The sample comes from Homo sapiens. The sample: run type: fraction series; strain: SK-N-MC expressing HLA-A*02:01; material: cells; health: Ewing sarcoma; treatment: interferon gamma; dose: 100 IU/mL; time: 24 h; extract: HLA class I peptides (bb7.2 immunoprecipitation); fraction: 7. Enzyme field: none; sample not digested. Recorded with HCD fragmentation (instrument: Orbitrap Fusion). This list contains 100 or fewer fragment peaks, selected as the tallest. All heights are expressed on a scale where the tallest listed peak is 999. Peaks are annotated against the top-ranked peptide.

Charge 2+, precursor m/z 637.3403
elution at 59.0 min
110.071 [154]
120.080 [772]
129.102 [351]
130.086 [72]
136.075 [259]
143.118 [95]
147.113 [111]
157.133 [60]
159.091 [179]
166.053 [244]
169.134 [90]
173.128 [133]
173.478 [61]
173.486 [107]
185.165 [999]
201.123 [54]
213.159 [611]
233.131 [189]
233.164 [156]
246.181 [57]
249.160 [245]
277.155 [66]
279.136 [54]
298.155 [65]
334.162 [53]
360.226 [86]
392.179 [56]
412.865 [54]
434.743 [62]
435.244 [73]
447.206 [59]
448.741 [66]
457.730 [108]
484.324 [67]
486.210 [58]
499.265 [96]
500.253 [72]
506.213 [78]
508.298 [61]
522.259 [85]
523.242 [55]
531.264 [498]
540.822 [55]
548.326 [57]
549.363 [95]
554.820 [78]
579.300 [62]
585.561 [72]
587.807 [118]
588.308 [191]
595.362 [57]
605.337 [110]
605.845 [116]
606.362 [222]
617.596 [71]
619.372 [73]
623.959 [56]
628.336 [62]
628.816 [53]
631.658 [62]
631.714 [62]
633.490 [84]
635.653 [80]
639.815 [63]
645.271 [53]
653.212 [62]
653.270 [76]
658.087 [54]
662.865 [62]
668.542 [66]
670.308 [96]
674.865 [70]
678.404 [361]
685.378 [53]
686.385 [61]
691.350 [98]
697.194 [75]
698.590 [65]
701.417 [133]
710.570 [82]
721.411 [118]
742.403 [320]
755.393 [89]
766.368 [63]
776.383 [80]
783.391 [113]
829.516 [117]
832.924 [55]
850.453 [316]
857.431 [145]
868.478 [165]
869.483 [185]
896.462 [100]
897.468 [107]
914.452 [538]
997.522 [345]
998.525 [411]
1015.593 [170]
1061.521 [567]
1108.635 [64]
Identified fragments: 166.05 = y1+ +M[+15.9949], 279.14 = y2+ +I, 548.33 = y4+ +RL, 685.38 = y5+ +H, 742.40 = y6+ +G, 857.43 = y7+ +D, 914.45 = y8+ +G, 457.73 = y8++, 1061.52 = y9+ +F, 531.26 = y9++, 587.81 = y10++ +L, 213.16 = b2+ +VL, 360.23 = b3+ +F, 1108.64 = b10+, 554.82 = b10++, 484.32 = y4-CH4SO+, 678.40 = y6-CH4SO+, 850.45 = y8-CH4SO+, 997.52 = y9-CH4SO+, 499.27 = y9-CH4SO++, 522.26 = y9-H2O++, 579.30 = y10-NH3++, 185.17 = a2+, 605.34 = prec-CH4SO++, 628.34 = prec-H2O++, 110.07 = immonium H, 120.08 = immonium F, 998.53 = y9-CH4SO+ 13C
Best match: VLFGDGHRLIM[+15.9949]
Probability: 99%
Monoisotopic mass: 1272.6649 Da
Bond coverage: 9 of 10
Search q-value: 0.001
Protein's organism: Homo sapiens
Observed mass: 1272.666 Da